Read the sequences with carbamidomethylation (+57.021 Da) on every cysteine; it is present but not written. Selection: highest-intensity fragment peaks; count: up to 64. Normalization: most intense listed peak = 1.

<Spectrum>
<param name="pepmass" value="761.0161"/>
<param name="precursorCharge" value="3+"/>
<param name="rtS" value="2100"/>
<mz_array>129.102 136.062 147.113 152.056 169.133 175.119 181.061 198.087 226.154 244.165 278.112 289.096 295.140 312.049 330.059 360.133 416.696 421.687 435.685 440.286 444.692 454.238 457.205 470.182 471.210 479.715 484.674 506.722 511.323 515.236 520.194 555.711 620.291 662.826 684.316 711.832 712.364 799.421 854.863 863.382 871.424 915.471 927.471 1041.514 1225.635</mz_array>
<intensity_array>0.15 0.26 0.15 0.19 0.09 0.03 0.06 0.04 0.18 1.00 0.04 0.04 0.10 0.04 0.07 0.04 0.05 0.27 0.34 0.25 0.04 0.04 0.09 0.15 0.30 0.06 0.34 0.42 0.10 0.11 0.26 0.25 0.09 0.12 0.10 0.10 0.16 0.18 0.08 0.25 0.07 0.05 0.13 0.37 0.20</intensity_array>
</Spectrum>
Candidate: QS[+79.9663]PFHGNHAAINQCQAPVPK
ID confidence: near certain
Elemental formula: C95H146N31O31PS; Error: +0.2 ppm; Share of listed intensity explained: 51%; Bond coverage: 8 of 19; Organism: Homo sapiens
Peak identities: 244.165 y(2), 1041.514 y(9), 484.674 b(8)-NH3++, 520.194 b(9)-NH3++, 440.286 y(4), 555.711 b(10)-NH3++, 1225.635 y(11), 226.154 y(2)-H2O, 147.113 y(1), 129.102 y(1)-H2O, 927.471 y(8), 515.236 b(10)-H3PO4++, 511.323 y(5), 295.140 b(3)-H3PO4, 871.424 y(16)++, 479.715 b(9)-H3PO4++, 360.133 internal CQA, 289.096 internal QC, 198.087 b(2)-H3PO4

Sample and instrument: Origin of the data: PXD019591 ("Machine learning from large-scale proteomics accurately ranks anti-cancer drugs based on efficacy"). The sample material stems from Homo sapiens. Experimental condition: material: cancer cell line. Digestion of the proteins employed trypsin. The measurements were made on Q Exactive Plus.